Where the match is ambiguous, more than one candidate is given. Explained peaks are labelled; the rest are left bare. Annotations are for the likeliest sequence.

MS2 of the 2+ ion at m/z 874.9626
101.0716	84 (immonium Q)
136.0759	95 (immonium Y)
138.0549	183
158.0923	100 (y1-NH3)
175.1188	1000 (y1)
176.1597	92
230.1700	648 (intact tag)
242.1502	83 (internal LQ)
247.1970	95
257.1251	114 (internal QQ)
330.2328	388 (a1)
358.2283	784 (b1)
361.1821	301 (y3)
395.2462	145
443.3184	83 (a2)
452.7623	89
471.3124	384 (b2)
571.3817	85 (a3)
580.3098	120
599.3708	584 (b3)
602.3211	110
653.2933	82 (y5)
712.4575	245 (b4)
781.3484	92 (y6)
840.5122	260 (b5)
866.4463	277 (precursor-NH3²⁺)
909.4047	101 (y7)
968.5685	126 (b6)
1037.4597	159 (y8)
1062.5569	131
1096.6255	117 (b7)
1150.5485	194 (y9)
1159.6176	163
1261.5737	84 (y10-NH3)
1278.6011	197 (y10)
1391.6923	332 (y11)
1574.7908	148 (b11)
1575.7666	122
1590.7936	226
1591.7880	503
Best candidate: (+229.16)-QLQLQQQYEADR [0.99]
Monoisotopic mass: 1747.9056 Da
Precursor mass error: +2.9 ppm
Stretches of unproven order: Y8-E9, A10-D11

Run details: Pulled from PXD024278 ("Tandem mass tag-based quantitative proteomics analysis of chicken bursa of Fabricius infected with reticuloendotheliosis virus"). Organism of origin: Gallus gallus. Recorded for this sample: strain: specific-pathogen-free chicken; material: bursa of Fabricius; fraction: 8. The peptides result from digestion with trypsin. Measured on Q Exactive Plus (HCD).